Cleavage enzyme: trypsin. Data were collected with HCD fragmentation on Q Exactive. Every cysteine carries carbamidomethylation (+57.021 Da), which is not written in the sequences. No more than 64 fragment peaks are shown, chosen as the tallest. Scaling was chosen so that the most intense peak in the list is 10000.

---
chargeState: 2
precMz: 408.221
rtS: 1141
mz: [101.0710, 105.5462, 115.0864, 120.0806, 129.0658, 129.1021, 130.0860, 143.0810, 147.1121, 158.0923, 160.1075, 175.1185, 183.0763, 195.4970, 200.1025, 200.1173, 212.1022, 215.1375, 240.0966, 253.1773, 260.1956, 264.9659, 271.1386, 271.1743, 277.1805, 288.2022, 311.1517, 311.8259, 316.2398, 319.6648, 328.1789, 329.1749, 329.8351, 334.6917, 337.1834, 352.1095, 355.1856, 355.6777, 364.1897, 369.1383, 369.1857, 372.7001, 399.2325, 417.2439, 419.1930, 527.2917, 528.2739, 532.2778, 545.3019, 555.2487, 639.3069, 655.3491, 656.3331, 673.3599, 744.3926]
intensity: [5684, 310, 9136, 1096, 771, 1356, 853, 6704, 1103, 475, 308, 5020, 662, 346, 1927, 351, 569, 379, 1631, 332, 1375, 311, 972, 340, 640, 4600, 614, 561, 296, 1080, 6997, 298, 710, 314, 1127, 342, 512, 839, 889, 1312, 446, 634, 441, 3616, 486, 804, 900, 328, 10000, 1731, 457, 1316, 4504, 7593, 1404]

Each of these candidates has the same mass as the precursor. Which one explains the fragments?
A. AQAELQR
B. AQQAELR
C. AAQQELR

C

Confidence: almost certain
Interpreted peaks:
- 101.07: imm(Q)
- 115.09: a2
- 143.08: b2
- 158.09: y1-NH3
- 175.12: y1
- 200.10: int AQ
- 271.14: b3
- 271.17: y2-NH3
- 288.20: y2
- 328.18: y5-H2O++
- 337.18: y5++
- 364.19: y6-NH3++
- 372.70: y6++
- 399.23: y3-H2O
- 417.24: y3
- 527.29: y4-H2O
- 528.27: y4-NH3
- 545.30: y4
- 655.35: y5-H2O
- 656.33: y5-NH3
- 673.36: y5
- 744.39: y6